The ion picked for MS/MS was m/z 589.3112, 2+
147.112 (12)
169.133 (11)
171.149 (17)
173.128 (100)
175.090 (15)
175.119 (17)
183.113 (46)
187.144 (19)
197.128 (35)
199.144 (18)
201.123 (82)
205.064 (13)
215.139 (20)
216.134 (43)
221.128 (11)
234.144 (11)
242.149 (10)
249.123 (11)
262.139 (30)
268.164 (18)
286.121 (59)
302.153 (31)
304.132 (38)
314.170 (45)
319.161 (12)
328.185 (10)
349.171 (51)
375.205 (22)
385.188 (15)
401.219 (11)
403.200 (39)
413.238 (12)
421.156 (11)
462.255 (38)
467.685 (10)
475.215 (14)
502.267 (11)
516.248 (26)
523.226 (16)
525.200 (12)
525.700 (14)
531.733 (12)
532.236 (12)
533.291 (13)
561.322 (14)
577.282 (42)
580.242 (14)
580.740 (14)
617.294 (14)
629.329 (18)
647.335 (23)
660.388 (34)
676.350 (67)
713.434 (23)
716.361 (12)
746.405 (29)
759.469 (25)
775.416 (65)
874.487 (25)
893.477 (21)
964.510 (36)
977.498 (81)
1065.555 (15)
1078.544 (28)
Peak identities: int VV-CO (171.149); a2 (173.128); b2-H2O (183.113); int VV (199.144); b2 (201.123); int TC (205.064); int SK (216.134); y2 (262.139); b3-H2O (286.121); int CVV (302.153); b3 (304.132); int VVD (314.170); int VDI (328.185); y3 (349.171); a4 (375.205); b4-H2O (385.188); int CVVV (401.219); b4 (403.200); int VVVD (413.238); y4 (462.255); b5 (502.267); y5 (577.282); y6 (676.350); b7 (716.361); y7 (775.416); y8 (874.487); y9 (977.498); y10 (1078.544)
Sequences that fit: {"VTCVVVDISKD": "99%"}
Formula: C50H88N12O18S
Matched intensity: 63%
Neutral mass: 1176.608 Da
Peptide ends: one end was not made by the enzyme

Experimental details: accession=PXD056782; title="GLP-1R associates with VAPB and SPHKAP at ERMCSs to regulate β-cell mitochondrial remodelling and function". Sample source (organism): Rattus norvegicus. Experimental condition: material: beta cell line (insulinoma cells); extract: anti-FLAG co-immunoprecipitate, on-bead tryptic digest. For digestion, trypsin was used. For these measurements the instrument was Q Exactive and fragmentation was done by HCD.